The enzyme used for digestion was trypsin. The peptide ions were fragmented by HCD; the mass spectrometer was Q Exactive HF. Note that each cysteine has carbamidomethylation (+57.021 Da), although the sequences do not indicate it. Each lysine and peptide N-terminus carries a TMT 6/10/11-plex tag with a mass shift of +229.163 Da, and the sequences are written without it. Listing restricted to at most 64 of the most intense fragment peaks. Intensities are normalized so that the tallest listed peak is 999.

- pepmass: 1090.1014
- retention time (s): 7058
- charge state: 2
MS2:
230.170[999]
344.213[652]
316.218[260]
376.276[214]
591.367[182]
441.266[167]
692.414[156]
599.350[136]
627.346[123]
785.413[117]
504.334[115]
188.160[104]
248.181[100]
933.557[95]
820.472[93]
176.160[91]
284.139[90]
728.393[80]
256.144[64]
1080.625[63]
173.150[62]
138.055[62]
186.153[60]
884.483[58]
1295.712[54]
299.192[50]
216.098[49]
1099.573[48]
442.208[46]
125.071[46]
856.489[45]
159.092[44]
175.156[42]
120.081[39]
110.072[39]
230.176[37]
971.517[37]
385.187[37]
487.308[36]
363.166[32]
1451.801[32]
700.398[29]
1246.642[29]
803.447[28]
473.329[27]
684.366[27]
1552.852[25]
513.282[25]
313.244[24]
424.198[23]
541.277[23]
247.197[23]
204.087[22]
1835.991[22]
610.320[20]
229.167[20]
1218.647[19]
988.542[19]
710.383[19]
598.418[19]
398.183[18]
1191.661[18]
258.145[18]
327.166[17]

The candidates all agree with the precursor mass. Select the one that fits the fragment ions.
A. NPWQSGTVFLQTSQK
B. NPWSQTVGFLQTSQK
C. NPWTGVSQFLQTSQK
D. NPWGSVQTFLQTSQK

C
Totals of matched b and y ions: 14 for A, 14 for B, 20 for C and 15 for D.

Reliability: 99%
Peak identities: {"imm(F)": 120.081, "imm(W)": 159.092, "int. SQ": 216.098, "intact tag": 230.170, "int. PW-CO": 256.144, "int. TGV": 258.145, "int. PW": 284.139, "a1": 316.218, "b1": 344.213, "int. SQF": 363.166, "y1": 376.276, "int. PWT": 385.187, "b2": 441.266, "int. PWTG": 442.208, "y2-NH3": 487.308, "y2": 504.334, "int. PWTGV": 541.277, "y3": 591.367, "a3": 599.350, "b3-NH3": 610.320, "b3": 627.346, "y4": 692.414, "a4": 700.398, "b4-H2O": 710.383, "b4": 728.393, "b5": 785.413, "y5-NH3": 803.447, "y5": 820.472, "a6": 856.489, "b6": 884.483, "y6": 933.557, "b7": 971.517, "y7": 1080.625, "b8": 1099.573, "y8-NH3": 1191.661, "a9": 1218.647, "b9": 1246.642, "y9": 1295.712, "y11": 1451.801, "y12": 1552.852, "y14": 1835.991}